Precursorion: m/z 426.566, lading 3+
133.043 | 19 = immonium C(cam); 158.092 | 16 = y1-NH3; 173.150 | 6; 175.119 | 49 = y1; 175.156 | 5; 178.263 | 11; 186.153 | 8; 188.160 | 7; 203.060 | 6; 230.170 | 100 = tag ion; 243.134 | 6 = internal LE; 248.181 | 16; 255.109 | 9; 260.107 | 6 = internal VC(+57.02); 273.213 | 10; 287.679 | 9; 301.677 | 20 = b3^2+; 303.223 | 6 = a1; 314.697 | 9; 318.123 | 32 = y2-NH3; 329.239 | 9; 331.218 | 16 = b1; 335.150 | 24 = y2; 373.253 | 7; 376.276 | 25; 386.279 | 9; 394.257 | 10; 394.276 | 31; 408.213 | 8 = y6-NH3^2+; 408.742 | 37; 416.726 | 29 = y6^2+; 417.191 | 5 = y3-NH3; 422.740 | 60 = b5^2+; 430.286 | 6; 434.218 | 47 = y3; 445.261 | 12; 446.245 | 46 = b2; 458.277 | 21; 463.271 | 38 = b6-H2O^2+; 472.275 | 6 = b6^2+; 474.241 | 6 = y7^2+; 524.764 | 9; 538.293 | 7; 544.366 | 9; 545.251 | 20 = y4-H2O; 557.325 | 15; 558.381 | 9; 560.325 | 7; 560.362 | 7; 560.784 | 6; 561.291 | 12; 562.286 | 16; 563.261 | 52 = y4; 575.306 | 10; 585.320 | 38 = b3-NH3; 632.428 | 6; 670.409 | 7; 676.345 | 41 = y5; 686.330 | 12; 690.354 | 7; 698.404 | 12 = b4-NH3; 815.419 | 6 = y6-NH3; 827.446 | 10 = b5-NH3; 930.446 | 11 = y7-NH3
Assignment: (+229.16)-TDRLEVC(+57.02)R
Probability: 0.99
PTMs: a TMT 6/10/11-plex tag on the N-terminus and carbamidomethylation on C7 | Chemical formula: C49[13C]4H93N16[15N]O17S | Intensity explained: 64% | Cleavages seen: 7 of 7 | Protein match: Muscleblind-like protein 1 isoform X1 (Mbnl1, A0A9J7J467) | Location: 215-222 | Neutral mass: 1276.676 Da | Order not fixed by the main ion series: none

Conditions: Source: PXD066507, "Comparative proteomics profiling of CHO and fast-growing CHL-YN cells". The sample originates from Cricetulus griseus. Experimental condition: tmt channels: CHO-K1-IgG cells, CHL-YN-IgG cells, lung tissue (triplicates); fraction: 12. enzyme=trypsin. Setup: Orbitrap Fusion Lumos, HCD.